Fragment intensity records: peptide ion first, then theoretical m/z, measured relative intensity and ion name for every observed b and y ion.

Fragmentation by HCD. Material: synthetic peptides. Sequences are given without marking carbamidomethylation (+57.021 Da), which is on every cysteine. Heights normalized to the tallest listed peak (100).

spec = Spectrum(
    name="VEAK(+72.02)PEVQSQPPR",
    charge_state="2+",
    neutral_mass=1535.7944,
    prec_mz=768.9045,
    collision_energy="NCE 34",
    masses=[175.119, 229.118, 272.172, 300.155, 369.224, 497.283, 500.271, 519.272, 584.315, 619.330, 712.374, 726.367, 811.442, 940.485, 1037.537, 1237.654, 1308.691, 1437.733],
    heights=[4, 17, 1, 5, 12, 2, 3, 6, 4, 3, 7, 1, 8, 4, 100, 3, 5, 1],
    annotation=["y1", "b2", "y2", "b3", "y3", "y4", "b4", "y9++", "y5", "y10++", "y6", "b6", "y7", "y8", "y9", "y10", "y11", "y12"]
)

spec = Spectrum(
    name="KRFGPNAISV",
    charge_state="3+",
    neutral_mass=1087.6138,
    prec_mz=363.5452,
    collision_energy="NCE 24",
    masses=[118.086, 205.118, 285.203, 350.698, 386.217, 442.759, 486.275, 489.293, 586.346, 657.357, 700.389, 771.426, 884.510],
    heights=[68, 72, 2, 9, 100, 63, 67, 2, 1, 2, 11, 54, 2],
    annotation=["y1", "y2", "b2", "b6++", "b7++", "b8++", "b9++", "b4", "b5", "y7", "b6", "b7", "b8"]
)

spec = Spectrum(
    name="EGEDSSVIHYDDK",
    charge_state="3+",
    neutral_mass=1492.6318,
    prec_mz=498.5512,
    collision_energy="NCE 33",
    masses=[147.113, 187.071, 262.140, 316.114, 339.148, 377.167, 395.690, 445.224, 488.740, 532.256, 540.230, 589.770, 677.289, 682.802, 790.373, 889.441, 976.473, 1063.505, 1178.532],
    heights=[35, 22, 99, 1, 24, 20, 27, 14, 22, 27, 62, 16, 100, 1, 71, 18, 14, 4, 3],
    annotation=["y1", "b2", "y2", "b3", "y5++", "y3", "y6++", "y7++", "y8++", "y9++", "y4", "y10++", "y5", "y12++", "y6", "y7", "y8", "y9", "y10"]
)

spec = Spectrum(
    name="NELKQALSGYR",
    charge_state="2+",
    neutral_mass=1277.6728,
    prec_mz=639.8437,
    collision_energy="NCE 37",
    masses=[175.119, 244.093, 338.182, 357.177, 395.204, 461.759, 482.236, 518.301, 595.320, 613.330, 666.357, 684.367, 794.416, 922.510, 1035.595],
    heights=[16, 72, 3, 22, 9, 10, 24, 2, 28, 4, 65, 1, 100, 55, 19],
    annotation=["y1", "b2", "y2", "b3", "y3", "y8++", "y4", "y9++", "y5", "b5", "y6", "b6", "y7", "y8", "y9"]
)

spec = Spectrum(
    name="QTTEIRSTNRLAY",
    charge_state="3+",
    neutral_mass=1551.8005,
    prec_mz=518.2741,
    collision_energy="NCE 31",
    masses=[182.081, 230.114, 253.118, 490.767, 547.309, 611.831, 636.346, 662.354, 712.878, 824.426],
    heights=[17, 5, 5, 33, 100, 52, 7, 83, 26, 5],
    annotation=["y1", "b2", "y2", "y8++", "y9++", "y10++", "y5", "y11++", "y12++", "y7"]
)

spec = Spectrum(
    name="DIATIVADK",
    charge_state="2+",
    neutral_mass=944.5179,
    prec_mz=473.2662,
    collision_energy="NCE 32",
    masses=[147.113, 229.118, 262.140, 300.155, 333.177, 401.203, 432.245, 545.329, 646.377, 717.414],
    heights=[7, 48, 18, 7, 40, 3, 35, 17, 32, 100],
    annotation=["y1", "b2", "y2", "b3", "y3", "b4", "y4", "y5", "y6", "y7"]
)